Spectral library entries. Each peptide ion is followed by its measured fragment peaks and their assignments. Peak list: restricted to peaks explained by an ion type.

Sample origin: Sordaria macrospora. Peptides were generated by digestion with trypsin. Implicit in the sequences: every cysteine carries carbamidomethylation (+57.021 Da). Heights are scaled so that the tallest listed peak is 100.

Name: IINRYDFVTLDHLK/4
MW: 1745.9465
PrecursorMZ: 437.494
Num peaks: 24
130.086 4 y1-NH3
136.075 3 imm. Y
147.113 6 y1
199.180 45 a2
227.176 6 b2
260.197 8 y2
313.185 1 y5++
366.177 23 int LDH
384.234 1 int INR
397.255 24 y3
467.222 16 int TLDH
479.259 4 int LDHL
494.269 2 y4-H2O
495.261 2 y4-NH3
512.283 28 y4
547.294 1 int INRY
549.241 72 int NRYD
607.350 3 y5-H2O
625.367 34 y5
708.397 9 y6-H2O
726.412 100 y6
775.414 7 b6
825.479 7 y7
922.481 11 b7
Chance of being right: 99%